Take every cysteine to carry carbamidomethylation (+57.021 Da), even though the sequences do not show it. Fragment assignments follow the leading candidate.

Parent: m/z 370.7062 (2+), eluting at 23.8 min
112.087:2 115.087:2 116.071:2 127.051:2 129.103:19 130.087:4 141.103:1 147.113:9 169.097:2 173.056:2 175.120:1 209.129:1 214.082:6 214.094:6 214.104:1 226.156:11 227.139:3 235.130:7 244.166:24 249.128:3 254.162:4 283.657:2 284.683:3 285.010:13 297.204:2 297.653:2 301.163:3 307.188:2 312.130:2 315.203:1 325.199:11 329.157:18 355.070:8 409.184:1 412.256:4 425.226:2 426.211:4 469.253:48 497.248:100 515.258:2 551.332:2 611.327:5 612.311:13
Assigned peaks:
147.113: y1 +K
244.166: y2 +P
315.203: y3 +A
412.256: y4 +P
284.683: y5^2 +R
173.056: b2 +GD
329.157: b3 +R
426.211: b4 +P
497.248: b5 +A
249.128: b5^2
297.653: b6^2 +P
129.103: y1-H2O
130.087: y1-NH3
226.156: y2-H2O
227.139: y2-NH3
551.332: y5-NH3
312.130: b3-NH3
409.184: b4-NH3
301.163: a3
469.253: a5
141.103: int. PA-CO
169.097: int. PA
254.162: int. RP
325.199: int. RPA
112.087: imm R-NH3
Shortlist:
- GDRPAPK | 0.55
- GDPRAPK | 0.20
The order of two neighbouring residues is in doubt.
Measured neutral mass: 739.398 Da

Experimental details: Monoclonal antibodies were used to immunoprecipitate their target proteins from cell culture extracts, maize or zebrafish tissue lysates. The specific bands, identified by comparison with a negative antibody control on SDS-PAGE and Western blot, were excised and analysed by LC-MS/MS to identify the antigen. Experimental condition: material: SDS-PAGE gel band of immunoprecipitate; treatment: immunoprecipitation with monoclonal antibody; extract: antibody pull-down, in-gel digest. The protease here was trypsin. Ion dissociation was performed by HCD.